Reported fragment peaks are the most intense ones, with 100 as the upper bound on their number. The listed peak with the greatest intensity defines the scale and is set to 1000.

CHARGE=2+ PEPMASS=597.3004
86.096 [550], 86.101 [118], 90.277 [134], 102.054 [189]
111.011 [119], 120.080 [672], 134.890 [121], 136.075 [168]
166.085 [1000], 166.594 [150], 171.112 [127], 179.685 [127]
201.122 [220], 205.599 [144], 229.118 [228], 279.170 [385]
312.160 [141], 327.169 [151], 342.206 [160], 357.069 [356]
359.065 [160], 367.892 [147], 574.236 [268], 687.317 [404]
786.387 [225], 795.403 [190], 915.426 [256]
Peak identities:
166.085	y1+
120.080	imm(F)
86.096	imm(L/I)
687.317	b6+
279.170	y2+
574.236	b5+
915.426	b8+
229.118	internal-DI
786.387	b7+
201.122	b2+
102.054	imm(E)
Candidate: VTEEDIVELF 0.99
Modified residues: none
Formula: C54H84N10O20
Precursor error: -0.1 ppm
Bond coverage: 6 of 9
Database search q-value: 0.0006
Protein's organism: Homo sapiens
Cleavage: one end was not made by the enzyme
Stretches of unproven order: V1-T2, E3-D5

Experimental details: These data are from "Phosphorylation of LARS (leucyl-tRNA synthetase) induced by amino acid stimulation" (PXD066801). Material from Homo sapiens was analysed. The study asks which post-translational modifications leucyl-tRNA synthetase (LARS) acquires when cells are stimulated with amino acids, linked to its lysosomal, mTORC1-activating role. FLAG-tagged LARS expressed in HEK293T cells was affinity-purified after 24 h amino acid starvation or after 1 h amino acid restimulation, and the LARS gel band was analysed for phosphorylation. The sample: strain: HEK293T; material: cells; genotype: overexpression of FLAG-tagged LARS; extract: anti-FLAG affinity purification, in-gel digest of LARS band. The digest was prepared with trypsin. MS used: Orbitrap Eclipse.